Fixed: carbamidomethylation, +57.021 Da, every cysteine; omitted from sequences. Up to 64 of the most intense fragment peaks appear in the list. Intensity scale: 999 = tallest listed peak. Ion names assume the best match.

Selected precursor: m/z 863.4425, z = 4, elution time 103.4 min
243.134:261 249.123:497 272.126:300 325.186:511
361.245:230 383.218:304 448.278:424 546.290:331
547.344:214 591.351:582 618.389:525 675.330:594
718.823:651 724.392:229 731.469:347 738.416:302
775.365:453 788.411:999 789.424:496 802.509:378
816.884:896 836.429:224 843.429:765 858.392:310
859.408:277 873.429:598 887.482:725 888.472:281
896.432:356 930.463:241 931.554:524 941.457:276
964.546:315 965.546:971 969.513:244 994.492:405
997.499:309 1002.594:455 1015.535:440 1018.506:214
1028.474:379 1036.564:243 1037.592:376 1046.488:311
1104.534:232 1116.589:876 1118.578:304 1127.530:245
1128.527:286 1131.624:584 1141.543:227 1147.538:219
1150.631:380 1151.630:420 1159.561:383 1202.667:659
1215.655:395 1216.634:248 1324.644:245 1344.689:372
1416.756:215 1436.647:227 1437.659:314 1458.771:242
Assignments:
mz,ion
249.12,b2
325.19,internal-VPQ
546.29,y5
675.33,y6
788.41,y7
887.48,y8
997.50,b19(2+)
1015.54,y9
1116.59,y10
1159.56,b22-NH3(2+)
1215.66,y11
1344.69,y12
Likeliest peptide: TFPVPQAPHTGDGLFEGEIIEVTQVLENEGVK (90%)
Mods: none
Molecular formula: C155H240N38O51
Calculated mass: 3449.7355 Da
Explained intensity: 25%
Protein match: Uncharacterized protein (Esi_0041_0117, D8LMW4)
Location: 1257-1288
Taxon: Ectocarpus siliculosus
Stretches of unproven order: T1-F2, P3-I19, N28-K32
Likely co-fragmented peptide: AIGSGSEGAQSTLQEGYSDSLTLAEAEALAVSTLK/4 at m/z 864.43, with y3 361.25, y4 448.28, y5 547.34, y7 731.47, b10 858.39, y11 1131.62, y12 1202.67

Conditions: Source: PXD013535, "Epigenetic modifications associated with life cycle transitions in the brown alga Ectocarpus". This one is from Ectocarpus siliculosus. Conditions of this sample: strain: Ec32; material: histones from isolated nuclei; extract: acid-extracted histones, SDS-PAGE gel band, protease digest. Proteolysis was carried out with trypsin. Instrument: Q Exactive HF-X (fragmentation by HCD).